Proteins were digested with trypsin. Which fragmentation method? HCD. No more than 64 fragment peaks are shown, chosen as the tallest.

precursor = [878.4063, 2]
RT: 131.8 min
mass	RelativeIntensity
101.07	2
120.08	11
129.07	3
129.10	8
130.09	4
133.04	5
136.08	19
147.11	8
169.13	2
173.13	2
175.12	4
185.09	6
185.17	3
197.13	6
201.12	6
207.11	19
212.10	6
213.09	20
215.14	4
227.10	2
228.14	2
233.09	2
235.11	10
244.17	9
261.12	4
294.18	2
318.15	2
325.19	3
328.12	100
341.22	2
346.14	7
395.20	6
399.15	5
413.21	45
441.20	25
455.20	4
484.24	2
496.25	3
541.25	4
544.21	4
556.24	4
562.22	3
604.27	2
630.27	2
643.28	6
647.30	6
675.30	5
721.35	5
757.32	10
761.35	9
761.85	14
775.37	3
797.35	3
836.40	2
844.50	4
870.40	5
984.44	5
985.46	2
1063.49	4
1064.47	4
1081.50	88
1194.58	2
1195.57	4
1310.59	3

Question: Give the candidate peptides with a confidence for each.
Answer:
  YAPDDIPNIN[Deamidated]STC[Carbamidomethyl]FK - 99%

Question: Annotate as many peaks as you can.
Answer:
  120.08 Imm-F
  129.10 y1-H2O+
  130.09 y1-NH3+
  133.04 Imm-C(cam)
  136.08 Imm-Y
  147.11 y1+
  207.11 a2+
  235.11 b2+
  294.18 y2+
  325.19 int IPN
  328.12 int PDD
  399.15 int APDD
  441.20 int PDDI
  541.25 y9++
  544.21 b5-H2O+
  562.22 b5+
  675.30 b6+
  757.32 y6+
  761.35 y13++
  761.85 y13++ isotope
  870.40 y7+
  1063.49 y9-H2O+
  1064.47 y9-NH3+
  1081.50 y9+
  1194.58 y10+

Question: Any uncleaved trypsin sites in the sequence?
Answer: None were missed.

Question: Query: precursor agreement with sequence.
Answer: The expected m/z is 878.3984, making the error +9.0 ppm.

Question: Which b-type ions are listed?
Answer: b2, b5 and b6.